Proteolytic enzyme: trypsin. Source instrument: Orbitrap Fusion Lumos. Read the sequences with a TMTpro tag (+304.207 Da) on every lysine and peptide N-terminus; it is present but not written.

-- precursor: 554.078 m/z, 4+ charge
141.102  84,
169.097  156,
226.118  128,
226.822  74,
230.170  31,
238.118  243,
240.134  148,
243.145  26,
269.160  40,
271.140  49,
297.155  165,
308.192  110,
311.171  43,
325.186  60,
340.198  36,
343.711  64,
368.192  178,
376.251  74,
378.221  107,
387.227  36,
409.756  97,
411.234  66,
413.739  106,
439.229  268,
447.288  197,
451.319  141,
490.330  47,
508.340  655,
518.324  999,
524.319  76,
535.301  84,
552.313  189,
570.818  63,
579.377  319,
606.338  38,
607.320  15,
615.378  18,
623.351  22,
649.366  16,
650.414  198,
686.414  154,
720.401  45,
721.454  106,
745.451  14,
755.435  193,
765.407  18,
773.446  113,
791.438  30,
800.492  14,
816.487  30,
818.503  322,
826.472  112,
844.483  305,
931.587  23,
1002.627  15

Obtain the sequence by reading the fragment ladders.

Precursor: m/z 554.078; charge: 4+; neutral mass: 2212.283 Da.

y ions in order from the C-terminus, measured from water plus a proton (19.018):
y1 451.319: +432.301 = K(+304.21)
y2 508.340: +57.021 = G
y3 579.377: +71.037 = A
y4 650.414: +71.037 = A
y5 721.454: +71.040 = A
y6 818.503: +97.049 = P
y7 931.587: +113.084 = L/I
y8 1002.627: +71.040 = A
Remaining mass between the last y ion and MH+: 1210.66 = residues left unassigned

Reading the b ions from the N-terminus, with a proton (1.007) as the start:
b1 376.251: +375.244 = A with the terminal +304.21
b2 447.288: +71.037 = A
b3 518.324: +71.036 = A
b4 615.378: +97.054 = P
b5 686.414: +71.036 = A
b6 773.446: +87.032 = S
b7 844.483: +71.037 = A

From b 844.483, y 1002.627 and the neutral mass: 367.19 = residues left unassigned

Sequence with mass gaps: AAAPASA[367.19]ALPAAAGK. Any L could be I.

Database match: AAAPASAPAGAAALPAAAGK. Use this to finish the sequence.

PAGAA weighs 367.186, for the gap of 367.19.
The whole peptide comes to 2212.282 Da, against 2212.283 measured.

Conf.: secure, 99%
Interpreted peaks: 518.324 -> b3+; 508.340 -> y2+; 818.503 -> y6+; 579.377 -> y3+; 844.483 -> b7+; 439.229 -> internal PAGAAA; 650.414 -> y4+; 447.288 -> b2+; 755.435 -> b6-H2O+; 368.192 -> internal PAGAA; 297.155 -> internal APAG; 169.097 -> internal AP; 686.414 -> b5+; 240.134 -> internal AAP; 451.319 -> y1+; 226.118 -> internal PAG; 773.446 -> b6+; 826.472 -> b7-H2O+; 721.454 -> y5+; 409.756 -> y6++; 141.102 -> internal AP-CO; 376.251 -> b1+; 271.140 -> internal AGAA; 490.330 -> a3+; 311.171 -> internal AAPA; 816.487 -> a7+; 931.587 -> y7+; 615.378 -> b4+; 1002.627 -> y8+; 745.451 -> a6+